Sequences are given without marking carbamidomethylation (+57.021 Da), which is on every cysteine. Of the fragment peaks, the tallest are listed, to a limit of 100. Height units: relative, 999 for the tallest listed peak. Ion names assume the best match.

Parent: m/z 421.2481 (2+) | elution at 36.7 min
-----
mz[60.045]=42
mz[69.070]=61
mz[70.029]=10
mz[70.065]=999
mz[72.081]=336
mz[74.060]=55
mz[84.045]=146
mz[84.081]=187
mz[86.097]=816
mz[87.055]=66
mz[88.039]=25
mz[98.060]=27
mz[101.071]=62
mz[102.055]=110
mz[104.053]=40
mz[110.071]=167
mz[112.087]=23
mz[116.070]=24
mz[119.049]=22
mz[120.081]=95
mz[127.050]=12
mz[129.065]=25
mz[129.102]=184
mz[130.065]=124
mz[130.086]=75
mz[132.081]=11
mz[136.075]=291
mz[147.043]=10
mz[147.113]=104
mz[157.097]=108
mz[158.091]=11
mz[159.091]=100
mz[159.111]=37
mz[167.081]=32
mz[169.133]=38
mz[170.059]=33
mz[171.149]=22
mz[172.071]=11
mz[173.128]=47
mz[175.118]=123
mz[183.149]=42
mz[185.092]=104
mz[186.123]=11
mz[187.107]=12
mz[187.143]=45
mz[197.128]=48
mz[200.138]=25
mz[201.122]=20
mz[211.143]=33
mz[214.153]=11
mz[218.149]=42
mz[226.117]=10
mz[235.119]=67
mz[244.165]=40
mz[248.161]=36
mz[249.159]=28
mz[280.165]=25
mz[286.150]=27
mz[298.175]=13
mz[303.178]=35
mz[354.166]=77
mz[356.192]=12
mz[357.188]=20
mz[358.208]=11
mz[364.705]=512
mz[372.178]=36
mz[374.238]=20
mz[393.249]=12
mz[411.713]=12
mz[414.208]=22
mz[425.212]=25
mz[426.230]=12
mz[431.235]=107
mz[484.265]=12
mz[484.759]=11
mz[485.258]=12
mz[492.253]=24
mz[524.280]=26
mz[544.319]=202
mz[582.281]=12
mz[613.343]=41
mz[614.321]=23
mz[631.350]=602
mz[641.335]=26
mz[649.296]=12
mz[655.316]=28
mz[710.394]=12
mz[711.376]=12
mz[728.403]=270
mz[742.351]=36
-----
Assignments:
175.12	y1 +R
303.18	y2 +Q
431.24	y3 +Q
544.32	y4 +L
631.35	y5 +S
728.40	y6 +P
364.71	y6++
211.14	b2 +IP
298.18	b3 +S
158.09	y1-NH3
286.15	y2-NH3
414.21	y3-NH3
613.34	y5-H2O
614.32	y5-NH3
710.39	y6-H2O
711.38	y6-NH3
356.19	y6-NH3++
280.17	b3-H2O
393.25	b4-H2O
183.15	a2
157.10	internal PS-CO
167.08	internal PS-H2O
173.13	internal SL-CO
185.09	internal PS
201.12	internal SL
426.23	internal PSLQ
60.05	S immonium
70.07	P immonium
84.05	Q-NH3 immonium
86.10	L/I immonium
101.07	Q immonium
112.09	R-NH3 immonium
Candidates, best first:
* IPSLQQR, confident
Elemental formula: C36H64N12O11 | Monoisotopic mass: 840.4818 Da | Explained intensity: 60% | Bonds covered: 6 of 6 | From protein: NADH dehydrogenase [ubiquinone] 1 alpha subcomplex assembly factor 3 (MEDL_40076, A0A8S3T0F1) | Residues: 229-235 | Protein's organism: Mytilus edulis | Precursor neutral mass: 840.482 Da | Order not fixed by the main ion series: none

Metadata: Organism of origin: Mytilus edulis. Sample details: material: digestive gland mitochondria; extract: phosphoprotein enrichment; treatment: normoxic control. The protease here was trypsin. Measured on Q Exactive.